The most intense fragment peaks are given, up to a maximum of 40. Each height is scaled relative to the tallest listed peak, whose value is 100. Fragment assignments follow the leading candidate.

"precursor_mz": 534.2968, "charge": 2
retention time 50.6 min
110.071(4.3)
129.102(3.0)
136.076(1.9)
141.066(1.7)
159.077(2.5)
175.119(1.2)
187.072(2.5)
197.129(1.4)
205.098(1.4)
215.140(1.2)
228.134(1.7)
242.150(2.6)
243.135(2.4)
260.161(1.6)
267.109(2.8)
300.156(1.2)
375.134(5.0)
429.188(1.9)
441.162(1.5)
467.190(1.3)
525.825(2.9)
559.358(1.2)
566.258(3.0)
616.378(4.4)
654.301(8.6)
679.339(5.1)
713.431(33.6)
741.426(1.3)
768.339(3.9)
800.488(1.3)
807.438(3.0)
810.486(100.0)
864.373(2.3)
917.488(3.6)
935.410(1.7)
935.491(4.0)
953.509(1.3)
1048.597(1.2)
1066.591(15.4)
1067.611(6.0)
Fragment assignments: 159.077 = a2, 175.119 = y1, 187.072 = b2, 559.358 = y5, 616.378 = y6, 713.431 = y7, 810.486 = y8
Peptide matches:
  EGAPPGSLALR: near certain
Calculated monoisotopic mass: 1066.5771 Da
Error: +1.8 ppm
Intensity explained: 59%
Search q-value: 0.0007
Neutral mass: 1066.579 Da
Order not fixed by the main ion series: E1-G2, S7-L10
Another precursor seems to contribute: HEAEVLKQL [z=2] - 260.161 = y2, 267.109 = b2, 467.190 = b4, 566.258 = b5, 679.339 = b6, 800.488 = y7, 807.438 = b7, 935.491 = b8

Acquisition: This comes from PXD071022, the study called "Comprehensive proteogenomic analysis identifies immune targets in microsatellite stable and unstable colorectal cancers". This one is from Homo sapiens. The sample: material: primary tumor tissue (colon); clinical group: colorectal adenocarcinoma; extract: HLA class I peptides (W6/32 immunoprecipitation). The peptides were not produced by a protease digestion step. MS instrument: Orbitrap Ascend.